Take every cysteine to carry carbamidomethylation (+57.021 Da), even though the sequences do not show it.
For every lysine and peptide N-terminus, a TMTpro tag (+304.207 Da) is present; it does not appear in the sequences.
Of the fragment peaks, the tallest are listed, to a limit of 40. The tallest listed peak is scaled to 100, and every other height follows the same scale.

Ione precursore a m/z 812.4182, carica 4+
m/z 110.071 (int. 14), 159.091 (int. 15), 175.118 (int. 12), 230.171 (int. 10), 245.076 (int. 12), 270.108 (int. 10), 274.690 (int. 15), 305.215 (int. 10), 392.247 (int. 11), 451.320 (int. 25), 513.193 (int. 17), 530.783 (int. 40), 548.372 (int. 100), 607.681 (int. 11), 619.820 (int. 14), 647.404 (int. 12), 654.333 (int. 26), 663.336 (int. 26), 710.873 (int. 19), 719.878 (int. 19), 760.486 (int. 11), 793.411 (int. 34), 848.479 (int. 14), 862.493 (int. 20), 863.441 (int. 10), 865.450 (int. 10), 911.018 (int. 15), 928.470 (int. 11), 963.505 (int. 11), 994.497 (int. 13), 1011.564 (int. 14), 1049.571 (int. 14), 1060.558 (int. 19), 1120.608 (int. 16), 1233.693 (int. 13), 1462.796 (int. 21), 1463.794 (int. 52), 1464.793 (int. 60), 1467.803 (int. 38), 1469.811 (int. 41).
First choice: FNGGGHINHSIFWTNLSPN[+0.9840]GGGEPK
Reliability: 0.90
Mods: deamidation on N19 | Elemental formula: C134[13C]14H218N36[15N]4O42 | Precursor mass error: -2.0 ppm | Explained intensity: 51% | Precursor neutral mass: 3245.644 Da | Order not shown by the fragments: F1-H9, W13-S17, G20-E23
Fragment ions:
imm H 110.071
imm W 159.091
PN[+0.9840]G internal 270.108
y2^2 274.690
cleaved tag 305.215
y1 451.320
PN[+0.9840]GGGE internal 513.193
y8^2 530.783
y2 548.372
b9^2 619.820
b10-H2O^2 654.333
b10^2 663.336
b11-H2O^2 710.873
b11^2 719.878
b12^2 793.411
y6 848.479
b14-NH3^2 928.470
y7 963.505
y8 1060.558

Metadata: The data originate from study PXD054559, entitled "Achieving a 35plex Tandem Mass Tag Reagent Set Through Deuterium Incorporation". Species sampled: Homo sapiens. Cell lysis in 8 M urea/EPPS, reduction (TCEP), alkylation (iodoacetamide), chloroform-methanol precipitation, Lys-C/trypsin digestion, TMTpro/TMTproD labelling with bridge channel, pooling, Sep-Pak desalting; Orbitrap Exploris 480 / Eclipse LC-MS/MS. Experimental condition: material: cells. The peptides come from proteins digested with trypsin. Fragmentation used: HCD.